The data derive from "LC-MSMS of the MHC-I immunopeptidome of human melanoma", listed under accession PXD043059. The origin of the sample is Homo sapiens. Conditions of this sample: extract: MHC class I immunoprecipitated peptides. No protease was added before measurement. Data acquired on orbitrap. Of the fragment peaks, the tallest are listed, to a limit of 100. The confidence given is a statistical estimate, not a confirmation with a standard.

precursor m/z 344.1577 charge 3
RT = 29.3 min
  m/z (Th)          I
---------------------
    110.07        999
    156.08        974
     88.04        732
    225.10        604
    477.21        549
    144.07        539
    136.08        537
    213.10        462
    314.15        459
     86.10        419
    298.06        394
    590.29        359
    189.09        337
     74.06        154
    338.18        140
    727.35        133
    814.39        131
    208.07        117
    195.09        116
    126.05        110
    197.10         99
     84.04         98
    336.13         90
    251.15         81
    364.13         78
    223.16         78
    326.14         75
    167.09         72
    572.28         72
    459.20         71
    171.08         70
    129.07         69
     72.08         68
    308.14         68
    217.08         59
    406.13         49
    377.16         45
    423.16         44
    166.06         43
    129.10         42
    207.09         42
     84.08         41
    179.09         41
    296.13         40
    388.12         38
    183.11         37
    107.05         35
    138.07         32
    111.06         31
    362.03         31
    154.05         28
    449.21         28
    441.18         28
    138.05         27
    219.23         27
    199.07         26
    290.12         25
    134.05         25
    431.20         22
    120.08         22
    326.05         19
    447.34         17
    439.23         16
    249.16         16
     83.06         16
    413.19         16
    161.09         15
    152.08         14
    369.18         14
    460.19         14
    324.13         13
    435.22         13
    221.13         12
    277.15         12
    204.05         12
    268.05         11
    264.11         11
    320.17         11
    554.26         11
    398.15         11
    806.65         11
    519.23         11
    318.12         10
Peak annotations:
156.08  y(1) +H
213.10  y(2) +G
314.15  y(3) +T
477.21  y(4) +Y
590.29  y(5) +I
727.35  y(6) +H
814.39  y(7) +S
217.08  b(2) +DT
441.18  b(4) +SH
554.26  b(5) +I
138.07  y(1)-H2O
195.09  y(2)-H2O
296.13  y(3)-H2O
459.20  y(4)-H2O
572.28  y(5)-H2O
449.21  y(8)-H2O 2+
199.07  b(2)-H2O
423.16  b(4)-H2O
88.04  a(1)
189.09  a(2)
197.10  internal SH-CO
207.09  internal SH-H2O
223.16  internal HI-CO
225.10  internal SH
249.16  internal IY-CO
251.15  internal HI
277.15  internal IY
308.14  internal TSH-H2O
320.17  internal SHI-H2O
326.14  internal TSH
338.18  internal SHI
439.23  internal TSHI
74.06  immonium T
86.10  immonium L/I
110.07  immonium H
136.08  immonium Y
Putative peptide: DTSHIYTGH
Reliability: 0.99
Close rivals: none close
PTMs: none | Chemical formula: C44H63N13O16 | Theoretical neutral mass: 1029.4516 Da | Share of listed intensity explained: 76% | Bonds covered: 7 of 8 | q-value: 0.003 | Organism: Homo sapiens | Measured neutral mass: 1029.451 Da